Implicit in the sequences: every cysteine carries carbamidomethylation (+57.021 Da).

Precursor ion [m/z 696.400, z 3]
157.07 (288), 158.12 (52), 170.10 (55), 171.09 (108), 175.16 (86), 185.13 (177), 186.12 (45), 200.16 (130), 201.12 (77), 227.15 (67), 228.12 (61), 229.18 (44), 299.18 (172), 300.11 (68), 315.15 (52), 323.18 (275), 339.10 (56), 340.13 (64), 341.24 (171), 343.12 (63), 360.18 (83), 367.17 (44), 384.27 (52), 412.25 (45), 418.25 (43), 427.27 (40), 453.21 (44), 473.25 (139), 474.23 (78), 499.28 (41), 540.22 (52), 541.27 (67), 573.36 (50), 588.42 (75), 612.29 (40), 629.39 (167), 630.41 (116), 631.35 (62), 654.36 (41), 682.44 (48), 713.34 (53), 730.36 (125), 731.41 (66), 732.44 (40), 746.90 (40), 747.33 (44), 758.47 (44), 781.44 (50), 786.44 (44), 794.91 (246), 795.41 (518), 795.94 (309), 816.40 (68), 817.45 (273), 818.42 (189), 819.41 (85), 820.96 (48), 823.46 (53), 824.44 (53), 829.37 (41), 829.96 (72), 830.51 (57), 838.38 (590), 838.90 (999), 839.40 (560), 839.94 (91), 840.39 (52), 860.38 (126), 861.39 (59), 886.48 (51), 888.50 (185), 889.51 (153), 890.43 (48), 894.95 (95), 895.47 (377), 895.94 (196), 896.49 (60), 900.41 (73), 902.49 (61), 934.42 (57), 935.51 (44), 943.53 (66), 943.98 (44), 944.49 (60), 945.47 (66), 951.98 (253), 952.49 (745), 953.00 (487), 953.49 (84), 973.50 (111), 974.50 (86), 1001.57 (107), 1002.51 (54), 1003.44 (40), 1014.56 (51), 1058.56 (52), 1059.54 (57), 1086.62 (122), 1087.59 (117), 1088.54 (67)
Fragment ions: 157.07 [y1-H2O or a2], 175.16 [y1], 185.13 [b2], 299.18 [b3], 360.18 [y3], 412.25 [b4], 473.25 [y4], 499.28 [b5], 629.39 [y6], 730.36 [y7 or b7-NH3], 747.33 [b7], 758.47 [b15^2+], 795.41 [y15^2+], 817.45 [y8], 838.90 [y16^2+], 860.38 [b8], 861.39 [b8 M+1], 888.50 [y9], 895.47 [y17^2+], 952.49 [y18^2+], 973.50 [b9], 974.50 [b9 M+1], 1001.57 [y10], 1002.51 [y10 M+1], 1086.62 [b10]
Best hit: ALNISPELILLASTGVIGQR, carrying a sodium ion in place of a proton (+21.982 Da) at an undetermined site, probability 90%
Organism: Trichodesmium erythraeum

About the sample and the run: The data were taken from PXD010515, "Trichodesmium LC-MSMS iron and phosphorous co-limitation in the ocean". Source species: Trichodesmium erythraeum IMS101. The sample: strain: IMS101. Digestion enzyme: trypsin. MS/MS acquired on Orbitrap Fusion. Expect fragment mass errors of up to 0.5 m/z.